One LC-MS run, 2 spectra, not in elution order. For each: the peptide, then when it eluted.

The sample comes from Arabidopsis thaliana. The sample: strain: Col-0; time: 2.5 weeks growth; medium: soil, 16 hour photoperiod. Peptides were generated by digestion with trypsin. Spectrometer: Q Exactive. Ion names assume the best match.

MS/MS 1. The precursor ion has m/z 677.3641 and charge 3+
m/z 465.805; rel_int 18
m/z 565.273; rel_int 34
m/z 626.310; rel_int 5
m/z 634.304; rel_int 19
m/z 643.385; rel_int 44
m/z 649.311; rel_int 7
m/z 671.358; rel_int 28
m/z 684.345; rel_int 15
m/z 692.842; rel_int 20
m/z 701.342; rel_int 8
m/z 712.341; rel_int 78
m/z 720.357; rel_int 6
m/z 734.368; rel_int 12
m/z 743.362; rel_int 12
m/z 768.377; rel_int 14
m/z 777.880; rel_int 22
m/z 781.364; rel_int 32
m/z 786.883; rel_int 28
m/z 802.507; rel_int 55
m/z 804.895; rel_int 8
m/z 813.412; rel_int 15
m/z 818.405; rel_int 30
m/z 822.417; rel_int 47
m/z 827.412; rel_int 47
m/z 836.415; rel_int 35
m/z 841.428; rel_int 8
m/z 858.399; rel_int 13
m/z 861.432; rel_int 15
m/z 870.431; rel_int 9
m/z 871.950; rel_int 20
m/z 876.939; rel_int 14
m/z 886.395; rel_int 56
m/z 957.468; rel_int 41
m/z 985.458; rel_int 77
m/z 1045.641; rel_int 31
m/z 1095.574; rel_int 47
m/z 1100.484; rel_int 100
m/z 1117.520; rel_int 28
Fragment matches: {"y8": 802.507, "y9^2": 465.805, "y10": 1045.641, "b5": 565.273, "b6": 712.341, "b7": 886.395, "b8": 985.458, "b9": 1100.484, "b12^2": 692.842, "b13^2": 743.362, "b14^2": 786.883, "b15^2": 836.415, "b11-18^2": 634.304, "b13-18^2": 734.368, "b14-18^2": 777.880, "b15-18^2": 827.412, "b16-18^2": 876.939, "a6": 684.345, "a7": 858.399, "a8": 957.468, "parent-18^3": 671.358}
Best candidate: RSGTYFC[Propionamide]VDKGVTSVVIK 0.90
tR = 30.8 min

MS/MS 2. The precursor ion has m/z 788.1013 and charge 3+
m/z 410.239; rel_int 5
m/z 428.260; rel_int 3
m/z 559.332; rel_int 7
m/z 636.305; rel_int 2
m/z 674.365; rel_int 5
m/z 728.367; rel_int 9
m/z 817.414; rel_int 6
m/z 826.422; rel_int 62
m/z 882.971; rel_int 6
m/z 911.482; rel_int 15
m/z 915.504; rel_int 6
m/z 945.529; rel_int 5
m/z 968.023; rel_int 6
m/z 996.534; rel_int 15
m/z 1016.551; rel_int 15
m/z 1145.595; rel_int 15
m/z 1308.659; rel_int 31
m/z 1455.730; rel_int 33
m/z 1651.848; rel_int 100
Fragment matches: {"y5": 559.332, "y6": 674.365, "y8": 915.504, "y9": 1016.551, "y10": 1145.595, "y11": 1308.659, "y12": 1455.730, "y12^2": 728.367, "y14": 1651.848, "y14^2": 826.422, "y15^2": 882.971, "y16^2": 911.482, "y17^2": 968.023, "y18^2": 996.534, "y4-17": 428.260, "b5-18": 410.239, "internal PVFYE": 636.305}
Best candidate: SVALGIGIPVFYETQIDNAAKR 0.99
tR = 39.9 min